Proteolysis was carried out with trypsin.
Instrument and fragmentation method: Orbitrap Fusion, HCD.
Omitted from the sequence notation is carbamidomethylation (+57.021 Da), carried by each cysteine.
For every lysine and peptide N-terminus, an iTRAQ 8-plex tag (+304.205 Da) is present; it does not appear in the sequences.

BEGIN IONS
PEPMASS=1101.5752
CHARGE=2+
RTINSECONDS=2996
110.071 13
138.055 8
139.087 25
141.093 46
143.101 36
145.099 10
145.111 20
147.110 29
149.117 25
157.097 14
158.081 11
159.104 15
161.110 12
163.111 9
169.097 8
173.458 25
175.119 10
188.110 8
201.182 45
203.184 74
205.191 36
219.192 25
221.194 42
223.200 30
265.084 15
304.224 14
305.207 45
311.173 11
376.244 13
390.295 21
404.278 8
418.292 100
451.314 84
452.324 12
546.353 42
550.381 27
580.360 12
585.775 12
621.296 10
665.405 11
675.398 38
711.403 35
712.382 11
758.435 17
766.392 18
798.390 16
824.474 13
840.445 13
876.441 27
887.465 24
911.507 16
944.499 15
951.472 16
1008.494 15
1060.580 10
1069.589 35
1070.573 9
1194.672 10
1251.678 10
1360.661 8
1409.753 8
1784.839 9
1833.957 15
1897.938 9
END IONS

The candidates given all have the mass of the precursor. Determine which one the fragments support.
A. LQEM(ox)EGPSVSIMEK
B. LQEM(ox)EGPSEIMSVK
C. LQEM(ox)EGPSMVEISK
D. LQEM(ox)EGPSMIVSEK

A = LQEM(ox)EGPSVSIMEK.

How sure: near certain, 99%
Ions assigned: 390.295 is a1 | 418.292 is b1 | 451.314 is y1 | 546.353 is b2 | 580.360 is y2 | 675.398 is b3 | 711.403 is y3 | 758.435 is b4-CH4SO | 824.474 is y4 | 911.507 is y5 | 944.499 is b6-CH4SO | 951.472 is b5 | 1008.494 is b6 | 1194.672 is y8 | 1251.678 is y9 | 1360.661 is b10-H2O | 1784.839 is y13